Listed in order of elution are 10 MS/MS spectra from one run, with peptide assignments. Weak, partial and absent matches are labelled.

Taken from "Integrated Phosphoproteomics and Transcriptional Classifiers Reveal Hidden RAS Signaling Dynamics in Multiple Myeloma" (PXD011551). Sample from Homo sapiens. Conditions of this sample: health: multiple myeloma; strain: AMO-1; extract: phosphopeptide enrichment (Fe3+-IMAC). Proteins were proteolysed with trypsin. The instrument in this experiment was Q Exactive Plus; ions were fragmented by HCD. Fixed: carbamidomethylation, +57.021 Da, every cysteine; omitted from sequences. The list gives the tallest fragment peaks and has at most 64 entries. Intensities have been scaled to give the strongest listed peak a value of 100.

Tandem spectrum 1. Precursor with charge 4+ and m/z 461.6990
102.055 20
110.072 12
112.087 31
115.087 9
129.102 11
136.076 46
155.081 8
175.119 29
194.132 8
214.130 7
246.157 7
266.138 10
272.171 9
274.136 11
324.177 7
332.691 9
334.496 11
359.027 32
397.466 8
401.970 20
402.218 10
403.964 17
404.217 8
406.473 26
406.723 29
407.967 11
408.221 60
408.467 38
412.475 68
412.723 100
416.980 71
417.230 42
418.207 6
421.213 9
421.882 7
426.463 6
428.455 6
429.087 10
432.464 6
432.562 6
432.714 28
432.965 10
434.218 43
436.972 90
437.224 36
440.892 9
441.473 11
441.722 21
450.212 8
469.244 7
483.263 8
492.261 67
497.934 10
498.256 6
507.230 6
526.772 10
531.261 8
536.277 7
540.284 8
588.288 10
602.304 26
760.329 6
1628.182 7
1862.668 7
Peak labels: 102.055 -> imm(E) | 110.072 -> imm(H) | 112.087 -> imm(R-NH3) | 136.076 -> imm(Y) | 175.119 -> y1 | 214.130 -> b2 | 246.157 -> y2 | 266.138 -> y5++ | 434.218 -> y4 | 469.244 -> b5-NH3 | 531.261 -> y5 | 588.288 -> y6
Proposed sequence: RGSKGHM[Oxidation]NY[Phospho]EGPGMAR (60%); or RGS[Phospho]KGHM[Oxidation]NYEGPGMAR (30%)

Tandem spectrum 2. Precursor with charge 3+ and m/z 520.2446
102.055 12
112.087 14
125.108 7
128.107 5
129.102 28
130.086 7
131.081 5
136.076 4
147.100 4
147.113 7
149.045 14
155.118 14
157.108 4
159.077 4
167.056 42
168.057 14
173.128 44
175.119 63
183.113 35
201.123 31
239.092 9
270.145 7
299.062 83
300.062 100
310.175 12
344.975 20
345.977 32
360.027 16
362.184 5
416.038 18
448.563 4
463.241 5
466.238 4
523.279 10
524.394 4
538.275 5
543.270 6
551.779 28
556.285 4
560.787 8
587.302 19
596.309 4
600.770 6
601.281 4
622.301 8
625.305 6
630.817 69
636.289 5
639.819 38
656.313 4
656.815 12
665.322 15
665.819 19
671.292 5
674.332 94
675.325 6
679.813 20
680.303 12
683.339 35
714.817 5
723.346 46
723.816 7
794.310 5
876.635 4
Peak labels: 112.087 -> imm(R-NH3) | 131.081 -> int. SA-CO | 136.076 -> imm(Y) | 157.108 -> y1-H2O | 159.077 -> int. SA | 173.128 -> a2 | 175.119 -> y1 | 183.113 -> b2-H2O | 201.123 -> b2 | 270.145 -> b3-H2O | 362.184 -> y5++ | 463.241 -> y3 | 551.779 -> y9-H3PO4++ | 587.302 -> y10-H3PO4++ | 600.770 -> y9++ | 630.817 -> y11-H3PO4++ | 636.289 -> y10++ | 671.292 -> y11-NH3++ | 674.332 -> y12-H3PO4++
Proposed sequence: LSSAGPRS[Phospho]PYCKR (99%)
Formula: C62H104N21O22PS
Calculated mass: 1557.7123 Da
Order not shown by the fragments: L1-S2, G5-S8, P9-Y10, C11-K12

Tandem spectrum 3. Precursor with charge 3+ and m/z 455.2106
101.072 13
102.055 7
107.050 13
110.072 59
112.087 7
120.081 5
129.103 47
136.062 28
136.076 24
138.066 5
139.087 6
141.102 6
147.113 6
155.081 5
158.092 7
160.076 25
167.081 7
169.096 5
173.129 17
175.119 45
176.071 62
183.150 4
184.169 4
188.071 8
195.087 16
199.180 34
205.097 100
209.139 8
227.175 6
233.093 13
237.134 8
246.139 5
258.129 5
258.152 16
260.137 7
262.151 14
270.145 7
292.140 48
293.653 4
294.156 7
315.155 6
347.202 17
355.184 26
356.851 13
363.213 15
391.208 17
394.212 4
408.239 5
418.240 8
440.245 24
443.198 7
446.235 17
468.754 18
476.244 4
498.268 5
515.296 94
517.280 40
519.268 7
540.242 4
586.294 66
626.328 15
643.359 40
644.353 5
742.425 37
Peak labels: 101.072 -> imm(Q) | 110.072 -> imm(H) | 112.087 -> imm(R-NH3) | 136.076 -> imm(Y) | 158.092 -> y1-NH3 | 175.119 -> y1 | 233.093 -> b2-H3PO4 | 258.152 -> y5++ | 270.145 -> int. PAT | 292.140 -> int. PGH | 294.156 -> int. GHV | 347.202 -> y3 | 391.208 -> int. PGHV | 418.240 -> y4 | 440.245 -> y8++ | 468.754 -> y9++ | 498.268 -> y5-NH3 | 515.296 -> y5 | 517.280 -> y10++ | 519.268 -> int. PGHVQ | 626.328 -> y6-NH3 | 643.359 -> y6 | 742.425 -> y7
Proposed sequence: S[Phospho]YPGHVQPATAR (95%)
Formula: C56H87N18O20P
Calculated mass: 1362.6082 Da
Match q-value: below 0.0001
Order not shown by the fragments: S1-Y2, T10-A11

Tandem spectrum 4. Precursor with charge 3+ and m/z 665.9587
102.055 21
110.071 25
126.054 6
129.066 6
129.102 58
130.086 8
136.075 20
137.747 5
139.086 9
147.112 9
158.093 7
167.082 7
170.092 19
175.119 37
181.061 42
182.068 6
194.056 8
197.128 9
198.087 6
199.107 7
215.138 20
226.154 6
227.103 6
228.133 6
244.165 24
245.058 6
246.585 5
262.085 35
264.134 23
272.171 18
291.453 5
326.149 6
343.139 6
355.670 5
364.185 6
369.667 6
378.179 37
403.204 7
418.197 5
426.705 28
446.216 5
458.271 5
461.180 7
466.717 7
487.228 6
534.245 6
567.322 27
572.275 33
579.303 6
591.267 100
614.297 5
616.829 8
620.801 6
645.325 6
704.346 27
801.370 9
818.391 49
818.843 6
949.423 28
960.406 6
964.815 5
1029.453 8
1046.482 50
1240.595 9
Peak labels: 158.093 -> y1-NH3 | 175.119 -> y1 | 198.087 -> b2-CH4SO | 228.133 -> int. NL | 245.058 -> b2-NH3 | 262.085 -> b2 | 378.179 -> b7-H3PO4++ | 403.204 -> y3 | 426.705 -> b8-H3PO4++ | 461.180 -> b4 | 534.245 -> y4 | 572.275 -> y10++ | 591.267 -> y5 | 620.801 -> y11++ | 704.346 -> y6 | 801.370 -> y7-NH3 | 818.391 -> y7 | 949.423 -> y8 | 1029.453 -> y9-NH3 | 1046.482 -> y9 | 1240.595 -> y11
Proposed sequence: NM[Oxidation]QAKS[Phospho]PPPMNLGMNNR (99%)
Formula: C77H131N26O28PS3
Calculated mass: 1994.8526 Da
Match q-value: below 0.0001
Order not shown by the fragments: N1-M2, Q3-A4, K5-S6

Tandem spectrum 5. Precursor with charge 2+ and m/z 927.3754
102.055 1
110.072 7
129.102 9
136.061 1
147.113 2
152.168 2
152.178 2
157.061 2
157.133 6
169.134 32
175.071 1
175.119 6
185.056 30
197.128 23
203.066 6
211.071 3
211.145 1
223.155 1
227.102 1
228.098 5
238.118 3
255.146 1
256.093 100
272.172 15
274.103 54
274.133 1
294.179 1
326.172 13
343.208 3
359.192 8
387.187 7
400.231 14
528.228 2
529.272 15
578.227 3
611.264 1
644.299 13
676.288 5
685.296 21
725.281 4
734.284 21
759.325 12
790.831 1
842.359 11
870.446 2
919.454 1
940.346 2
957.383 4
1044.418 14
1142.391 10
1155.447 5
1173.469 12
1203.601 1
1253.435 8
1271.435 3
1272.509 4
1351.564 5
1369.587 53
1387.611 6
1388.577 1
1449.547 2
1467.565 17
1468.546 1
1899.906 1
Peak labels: 102.055 -> imm(E) | 169.134 -> int. PV-CO | 175.071 -> a2 | 175.119 -> y1 | 185.056 -> b2-H2O | 197.128 -> int. PV | 203.066 -> b2 | 211.145 -> int. IP | 255.146 -> y2-NH3 | 256.093 -> b3-H2O | 272.172 -> y2 | 274.103 -> b3 | 326.172 -> int. PVE | 343.208 -> y3 | 359.192 -> a4 | 387.187 -> b4 | 400.231 -> y4 | 528.228 -> int. PVESD | 529.272 -> y5 | 644.299 -> y6 | 685.296 -> y13-H3PO4++ | 725.281 -> y13-H2O++ | 734.284 -> y13++ | 759.325 -> y7 | 790.831 -> y14++ | 842.359 -> y8-H3PO4 | 940.346 -> y8 | 957.383 -> y9-H3PO4 | 1044.418 -> y10-H3PO4 | 1142.391 -> y10 | 1173.469 -> y11-H3PO4 | 1253.435 -> y11-H2O | 1271.435 -> y11 | 1369.587 -> y13-H3PO4 | 1449.547 -> y13-H2O | 1467.565 -> y13
Proposed sequence: DSAIPVESDT[Phospho]DDEGAPR (98%)
Formula: C71H113N20O36P
Calculated mass: 1852.7364 Da
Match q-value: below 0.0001
Order not shown by the fragments: D1-S2, P5-V6, S8-D9

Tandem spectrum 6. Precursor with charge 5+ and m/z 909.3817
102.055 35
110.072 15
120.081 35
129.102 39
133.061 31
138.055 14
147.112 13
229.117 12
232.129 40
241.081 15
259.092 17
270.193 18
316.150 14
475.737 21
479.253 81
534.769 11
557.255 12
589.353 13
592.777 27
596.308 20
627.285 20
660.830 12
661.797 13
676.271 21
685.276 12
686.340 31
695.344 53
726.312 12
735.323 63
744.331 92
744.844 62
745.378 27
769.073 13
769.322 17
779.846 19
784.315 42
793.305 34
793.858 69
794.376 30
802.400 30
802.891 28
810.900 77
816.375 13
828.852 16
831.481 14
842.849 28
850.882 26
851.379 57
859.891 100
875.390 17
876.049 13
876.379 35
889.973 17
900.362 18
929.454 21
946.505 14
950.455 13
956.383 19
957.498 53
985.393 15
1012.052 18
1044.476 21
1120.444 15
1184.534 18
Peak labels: 102.055 -> imm(E) | 110.072 -> imm(H) | 120.081 -> imm(F) | 129.102 -> y1-H2O | 147.112 -> y1 | 475.737 -> b8++ | 479.253 -> y9++ | 534.769 -> y10-H2O++ | 596.308 -> b10++ | 660.830 -> b11++ | 816.375 -> y15-H3PO4++ | 859.891 -> y16-H3PO4++ | 900.362 -> y16-NH3++ | 957.498 -> y9
Proposed sequence: LLRDDEAHLQEDQGEEECFHDCSAS[Phospho]FEEEPGADKVENK (40%); or LLRDDEAHLQEDQGEEECFHDCS[Phospho]ASFEEEPGADKVENK (15%); or another sequence or form (45%)

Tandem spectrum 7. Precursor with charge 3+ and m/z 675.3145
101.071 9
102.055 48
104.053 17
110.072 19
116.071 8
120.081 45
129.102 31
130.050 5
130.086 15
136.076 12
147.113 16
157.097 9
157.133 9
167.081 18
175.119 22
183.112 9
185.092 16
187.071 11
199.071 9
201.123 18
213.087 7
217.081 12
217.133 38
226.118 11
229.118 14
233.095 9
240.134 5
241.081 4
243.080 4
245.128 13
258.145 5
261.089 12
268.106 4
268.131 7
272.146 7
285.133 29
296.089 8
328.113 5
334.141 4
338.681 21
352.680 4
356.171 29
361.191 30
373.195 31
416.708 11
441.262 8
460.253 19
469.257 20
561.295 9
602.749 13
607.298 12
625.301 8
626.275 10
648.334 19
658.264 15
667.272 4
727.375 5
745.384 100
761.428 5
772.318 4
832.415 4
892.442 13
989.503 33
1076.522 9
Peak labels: 101.071 -> imm(Q) | 110.072 -> imm(H) | 120.081 -> imm(F) | 157.097 -> int. SP-CO | 167.081 -> int. SP-H2O | 175.119 -> y1 | 183.112 -> int. LS-H2O | 185.092 -> int. SP | 201.123 -> int. LS | 226.118 -> int. PQ | 245.128 -> y2-NH3 | 272.146 -> y5-H2O++ | 285.133 -> b2 | 356.171 -> b3 | 373.195 -> y7++ | 441.262 -> a4 | 460.253 -> y4 | 469.257 -> b4 | 561.295 -> y5 | 625.301 -> b6-H3PO4 | 648.334 -> y6 | 727.375 -> y7-H2O | 745.384 -> y7 | 892.442 -> y8 | 989.503 -> y9 | 1076.522 -> y10
Proposed sequence: FHALSS[Phospho]PQSPFPSTPTSR (60%); or FHALSSPQS[Phospho]PFPSTPTSR (25%); or FHALS[Phospho]SPQSPFPSTPTSR (15%)

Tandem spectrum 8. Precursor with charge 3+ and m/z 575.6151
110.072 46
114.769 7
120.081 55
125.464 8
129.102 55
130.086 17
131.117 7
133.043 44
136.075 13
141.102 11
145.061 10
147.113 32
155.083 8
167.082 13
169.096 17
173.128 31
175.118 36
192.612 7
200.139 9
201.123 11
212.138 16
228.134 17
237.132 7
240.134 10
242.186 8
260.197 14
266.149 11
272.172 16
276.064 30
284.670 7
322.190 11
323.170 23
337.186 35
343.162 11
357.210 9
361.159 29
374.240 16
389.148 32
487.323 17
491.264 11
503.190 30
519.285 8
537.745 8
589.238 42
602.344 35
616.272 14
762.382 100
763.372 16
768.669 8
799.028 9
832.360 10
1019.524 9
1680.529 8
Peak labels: 129.102 -> y1-H2O | 130.086 -> y1-NH3 | 133.043 -> imm(C(cam)) | 141.102 -> a2 | 147.113 -> y1 | 169.096 -> b2 | 242.186 -> y2-H2O | 260.197 -> y2 | 337.186 -> b4-H3PO4 | 343.162 -> int. DLN | 357.210 -> y3-NH3 | 374.240 -> y3 | 389.148 -> int. ICD | 487.323 -> y4 | 503.190 -> int. CDLN | 589.238 -> b6-H2O | 602.344 -> y5 | 762.382 -> y6 | 832.360 -> b9-H2O | 1019.524 -> y9
Proposed sequence: APS[Phospho]VATVGSICDLNLK (95%); or APSVAT[Phospho]VGSICDLNLK (5%)
Formula: C70H122N19O27PS
Calculated mass: 1723.8216 Da
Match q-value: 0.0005
Order not shown by the fragments: A1-P2, S3-V7, G8-I10

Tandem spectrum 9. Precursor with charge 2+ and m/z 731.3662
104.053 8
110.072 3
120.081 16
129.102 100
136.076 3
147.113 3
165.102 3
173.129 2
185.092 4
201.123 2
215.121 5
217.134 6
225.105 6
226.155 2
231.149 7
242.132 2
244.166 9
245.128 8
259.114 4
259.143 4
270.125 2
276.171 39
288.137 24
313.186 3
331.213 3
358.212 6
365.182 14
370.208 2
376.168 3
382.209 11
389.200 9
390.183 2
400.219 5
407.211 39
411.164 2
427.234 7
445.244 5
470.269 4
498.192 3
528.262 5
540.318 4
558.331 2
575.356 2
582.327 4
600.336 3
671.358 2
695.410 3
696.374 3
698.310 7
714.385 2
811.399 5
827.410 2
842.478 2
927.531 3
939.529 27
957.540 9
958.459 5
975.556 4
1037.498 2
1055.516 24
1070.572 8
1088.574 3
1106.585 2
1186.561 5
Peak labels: 104.053 -> imm(M) | 120.081 -> imm(F) | 129.102 -> y1-H2O | 147.113 -> y1 | 173.129 -> int. LS-CO | 201.123 -> int. LS | 217.134 -> int. PF-CO | 226.155 -> y2-H2O | 244.166 -> y2 | 245.128 -> int. PF | 259.143 -> b2-NH3 | 276.171 -> b2 | 313.186 -> y3-H3PO4 | 358.212 -> int. PFL | 376.168 -> int. MPF | 389.200 -> b3-H2O | 390.183 -> b3-NH3 | 400.219 -> y4-H3PO4 | 407.211 -> b3 | 411.164 -> y3 | 445.244 -> int. PFLS | 498.192 -> y4 | 528.262 -> y9++ | 558.331 -> int. PFLSI | 600.336 -> y6-H3PO4 | 698.310 -> y6 | 811.399 -> y7 | 957.540 -> y9-H3PO4 | 958.459 -> y8 | 1037.498 -> y9-H2O | 1055.516 -> y9 | 1088.574 -> y10-H3PO4 | 1186.561 -> y10
Proposed sequence: FKMPFLSISS[Phospho]PK (95%)
Formula: C66H105N14O19PS
Calculated mass: 1460.7139 Da
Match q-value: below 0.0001
Order not shown by the fragments: F1-K2, S7-I8

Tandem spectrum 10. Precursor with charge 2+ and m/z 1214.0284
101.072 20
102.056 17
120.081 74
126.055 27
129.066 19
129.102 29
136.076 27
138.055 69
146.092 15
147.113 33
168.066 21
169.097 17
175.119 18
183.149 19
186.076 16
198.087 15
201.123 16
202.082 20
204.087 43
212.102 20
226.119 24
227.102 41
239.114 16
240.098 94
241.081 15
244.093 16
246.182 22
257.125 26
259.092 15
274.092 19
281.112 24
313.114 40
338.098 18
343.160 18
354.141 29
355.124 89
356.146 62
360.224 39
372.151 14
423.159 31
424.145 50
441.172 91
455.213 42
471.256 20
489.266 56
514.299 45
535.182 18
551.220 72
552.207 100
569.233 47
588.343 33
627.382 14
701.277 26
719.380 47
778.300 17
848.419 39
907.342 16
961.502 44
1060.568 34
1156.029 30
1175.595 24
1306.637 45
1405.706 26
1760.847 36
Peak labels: 101.072 -> a1 | 102.056 -> imm(E) | 129.102 -> y1-H2O | 147.113 -> y1 | 226.119 -> int. QP | 227.102 -> int. PE | 239.114 -> b2-H2O | 240.098 -> b2-NH3 | 241.081 -> int. EE-H2O | 244.093 -> int. QD | 246.182 -> y2 | 257.125 -> b2 | 259.092 -> int. EE | 343.160 -> int. VEN | 354.141 -> b3-H2O | 355.124 -> b3-NH3 | 356.146 -> int. PEE | 360.224 -> y3 | 372.151 -> b3 | 441.172 -> b4-H3PO4 | 455.213 -> int. PEEV | 471.256 -> y4-H2O | 489.266 -> y4 | 569.233 -> b5-H3PO4 | 701.277 -> int. PEEVMD | 719.380 -> y6 | 848.419 -> y7 | 961.502 -> y8 | 1060.568 -> y9 | 1175.595 -> y10 | 1306.637 -> y11 | 1405.706 -> y12 | 1760.847 -> y15
Proposed sequence: QQDS[Phospho]QPEEVMDVLEMVENVK (99%)
Formula: C97H160N25O41PS2
Calculated mass: 2426.0383 Da
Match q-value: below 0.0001
Order not shown by the fragments: S4-Q5, P6-E8, M15-V16